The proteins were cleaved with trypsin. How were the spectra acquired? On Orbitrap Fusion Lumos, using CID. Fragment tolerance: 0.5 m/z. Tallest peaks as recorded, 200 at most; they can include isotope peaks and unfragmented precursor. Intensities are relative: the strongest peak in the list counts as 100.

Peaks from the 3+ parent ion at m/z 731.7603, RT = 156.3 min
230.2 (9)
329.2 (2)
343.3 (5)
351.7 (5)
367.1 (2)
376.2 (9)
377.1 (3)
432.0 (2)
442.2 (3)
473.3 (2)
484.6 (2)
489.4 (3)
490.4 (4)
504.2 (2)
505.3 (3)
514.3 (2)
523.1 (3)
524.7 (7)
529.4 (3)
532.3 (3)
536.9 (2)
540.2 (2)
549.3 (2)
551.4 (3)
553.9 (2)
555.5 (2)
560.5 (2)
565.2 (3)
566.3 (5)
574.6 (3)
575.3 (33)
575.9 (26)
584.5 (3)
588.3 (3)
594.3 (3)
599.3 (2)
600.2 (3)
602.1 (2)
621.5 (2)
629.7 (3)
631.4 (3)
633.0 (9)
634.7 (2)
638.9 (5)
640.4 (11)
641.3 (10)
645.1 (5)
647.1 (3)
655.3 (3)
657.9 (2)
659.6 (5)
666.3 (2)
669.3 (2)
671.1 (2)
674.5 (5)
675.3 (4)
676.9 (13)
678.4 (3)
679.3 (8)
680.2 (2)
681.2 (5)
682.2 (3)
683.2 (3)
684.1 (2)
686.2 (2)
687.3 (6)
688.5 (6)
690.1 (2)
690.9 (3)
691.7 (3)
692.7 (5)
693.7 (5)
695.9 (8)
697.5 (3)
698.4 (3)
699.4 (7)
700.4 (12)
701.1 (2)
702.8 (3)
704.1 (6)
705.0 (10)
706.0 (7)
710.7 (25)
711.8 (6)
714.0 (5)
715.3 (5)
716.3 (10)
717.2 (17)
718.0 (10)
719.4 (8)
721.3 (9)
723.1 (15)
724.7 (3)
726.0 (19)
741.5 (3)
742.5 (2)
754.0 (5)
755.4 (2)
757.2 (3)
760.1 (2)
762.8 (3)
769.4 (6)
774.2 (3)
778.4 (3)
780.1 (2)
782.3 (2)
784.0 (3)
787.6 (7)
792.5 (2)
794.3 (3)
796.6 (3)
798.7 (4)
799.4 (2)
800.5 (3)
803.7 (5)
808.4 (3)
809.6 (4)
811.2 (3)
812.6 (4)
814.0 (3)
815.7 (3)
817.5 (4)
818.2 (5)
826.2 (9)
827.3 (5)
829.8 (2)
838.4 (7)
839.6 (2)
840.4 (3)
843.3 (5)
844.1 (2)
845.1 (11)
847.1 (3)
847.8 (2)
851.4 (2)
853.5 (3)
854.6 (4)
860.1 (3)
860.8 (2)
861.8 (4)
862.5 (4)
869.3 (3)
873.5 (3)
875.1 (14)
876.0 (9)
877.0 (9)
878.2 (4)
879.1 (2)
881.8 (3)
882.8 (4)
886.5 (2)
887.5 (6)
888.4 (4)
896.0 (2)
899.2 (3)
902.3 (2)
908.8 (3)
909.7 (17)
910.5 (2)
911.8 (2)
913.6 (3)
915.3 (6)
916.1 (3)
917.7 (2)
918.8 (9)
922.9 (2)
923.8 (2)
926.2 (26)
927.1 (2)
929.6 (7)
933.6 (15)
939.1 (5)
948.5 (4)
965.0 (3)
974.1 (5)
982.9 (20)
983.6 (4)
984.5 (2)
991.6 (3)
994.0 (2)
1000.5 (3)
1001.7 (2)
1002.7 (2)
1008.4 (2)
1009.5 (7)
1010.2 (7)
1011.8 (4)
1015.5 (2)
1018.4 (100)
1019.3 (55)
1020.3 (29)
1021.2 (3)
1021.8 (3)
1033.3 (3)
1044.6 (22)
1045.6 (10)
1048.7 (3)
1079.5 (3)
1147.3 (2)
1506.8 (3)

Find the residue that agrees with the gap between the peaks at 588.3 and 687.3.
The interval measures 99.0 and matches valine (V), residue mass 99.1.

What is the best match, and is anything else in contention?
[TMT6plex]-LTGSVLEDTWK[TMT6plex]EK[TMT6plex] (prob. 0.99)

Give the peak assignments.
376.2 y1
505.3 y2
862.5 y3
1048.7 y4
575.3 y5++
633.0 y6++
1506.8 y8
926.2 y12++
343.3 b1
588.3 b4
687.3 b5
800.5 b6
929.6 b7
1044.6 b8
845.1 b11++
909.7 b12++
726.0 prec-H2O+++
377.1 y1 M+1
1045.6 b8 M+1

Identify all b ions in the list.
b1, b4, b5, b6, b7, b8, b11 and b12.